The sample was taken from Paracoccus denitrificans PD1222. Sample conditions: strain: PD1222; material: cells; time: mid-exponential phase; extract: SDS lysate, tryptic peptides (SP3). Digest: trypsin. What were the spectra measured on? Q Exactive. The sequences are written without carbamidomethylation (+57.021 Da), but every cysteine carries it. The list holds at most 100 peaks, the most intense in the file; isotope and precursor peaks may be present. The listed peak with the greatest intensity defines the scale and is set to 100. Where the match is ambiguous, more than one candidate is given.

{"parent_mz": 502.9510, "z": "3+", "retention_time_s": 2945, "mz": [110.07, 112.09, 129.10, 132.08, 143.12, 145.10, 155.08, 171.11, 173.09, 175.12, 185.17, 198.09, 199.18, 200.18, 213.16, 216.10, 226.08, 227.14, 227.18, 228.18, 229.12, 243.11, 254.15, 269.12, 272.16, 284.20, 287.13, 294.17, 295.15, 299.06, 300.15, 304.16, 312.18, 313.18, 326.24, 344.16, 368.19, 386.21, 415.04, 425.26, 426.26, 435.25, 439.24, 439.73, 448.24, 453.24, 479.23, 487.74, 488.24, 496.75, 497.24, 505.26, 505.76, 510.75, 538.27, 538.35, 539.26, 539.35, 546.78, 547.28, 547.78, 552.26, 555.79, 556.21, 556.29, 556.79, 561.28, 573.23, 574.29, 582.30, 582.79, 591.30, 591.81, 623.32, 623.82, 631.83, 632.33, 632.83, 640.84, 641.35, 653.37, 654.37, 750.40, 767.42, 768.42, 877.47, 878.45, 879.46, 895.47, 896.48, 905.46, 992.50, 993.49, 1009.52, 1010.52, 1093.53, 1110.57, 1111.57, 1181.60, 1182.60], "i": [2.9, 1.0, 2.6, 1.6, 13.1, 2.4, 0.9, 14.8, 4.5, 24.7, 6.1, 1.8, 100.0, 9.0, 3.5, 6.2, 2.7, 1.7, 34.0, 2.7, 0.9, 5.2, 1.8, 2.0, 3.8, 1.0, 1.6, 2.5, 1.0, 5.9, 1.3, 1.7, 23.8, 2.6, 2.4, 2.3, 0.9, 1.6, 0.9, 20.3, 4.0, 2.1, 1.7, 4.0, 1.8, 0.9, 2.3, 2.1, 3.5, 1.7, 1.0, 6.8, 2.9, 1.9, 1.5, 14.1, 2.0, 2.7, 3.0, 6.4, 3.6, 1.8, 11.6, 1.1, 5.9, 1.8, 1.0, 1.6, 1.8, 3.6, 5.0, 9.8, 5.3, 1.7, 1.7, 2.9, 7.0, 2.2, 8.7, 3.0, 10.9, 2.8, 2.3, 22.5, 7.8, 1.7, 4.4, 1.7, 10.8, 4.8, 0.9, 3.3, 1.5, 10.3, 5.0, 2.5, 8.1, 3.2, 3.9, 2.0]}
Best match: LIVATNQNDILHR - near certain, 99%
Modified residues: none | Calculated mass: 1505.8314 Da | Precursor error: -0.2 ppm | Explained intensity: 91% | Bonds covered: 11 of 12 | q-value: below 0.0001 | Source protein: Threonine synthase (Pden_4315, A1BA35) | Location: 276-288 | Species: Paracoccus denitrificans | Order taken from the database: none
Fragment assignments:
H immonium: 110.07
R-NH3 immonium: 112.09
internal VA-CO: 143.12
internal AT-CO: 145.10
internal AT-H2O: 155.08
internal VA: 171.11
internal AT: 173.09
y1: 175.12
internal IV-CO: 185.17
internal TN-H2O: 198.09
a2: 199.18
a2 13C: 200.18
internal IV: 213.16
internal TN: 216.10
b2: 227.18
b2 13C: 228.18
internal DI: 229.12
internal NQ: 243.11
internal VAT-H2O: 254.15
internal ATN-H2O: 269.12
internal VAT: 272.16
internal IVA: 284.20
internal ATN: 287.13
y2-H2O: 294.17
y2-NH3: 295.15
y2: 312.18
y2 13C: 313.18
b3: 326.24
internal TNQ: 344.16
internal VATN: 386.21
y3: 425.26
y3 13C: 426.26
y7-H2O++: 439.24
y7-NH3++: 439.73
y7++: 448.24
y8-NH3++: 496.75
y8++: 505.26
y8++ 13C: 505.76
y4: 538.35
y4 13C: 539.35
y9-H2O++: 546.78
y9-NH3++: 547.28
y9-NH3++ 13C: 547.78
y9++: 555.79
y9++ 13C: 556.29
y9++ 13C2: 556.79
y10-H2O++: 582.30
y10-NH3++: 582.79
y10++: 591.30
y10++ 13C: 591.81
y11-H2O++: 631.83
y11-NH3++: 632.33
y11-NH3++ 13C: 632.83
y11++: 640.84
y5: 653.37
y5 13C: 654.37
y6-NH3: 750.40
y6: 767.42
y6 13C: 768.42
y7-H2O: 877.47
y7-NH3: 878.45
y7-NH3 13C: 879.46
y7: 895.47
y7 13C: 896.48
y8-NH3: 992.50
y8-NH3 13C: 993.49
y8: 1009.52
y8 13C: 1010.52
y9-NH3: 1093.53
y9: 1110.57
y9 13C: 1111.57
y10: 1181.60
y10 13C: 1182.60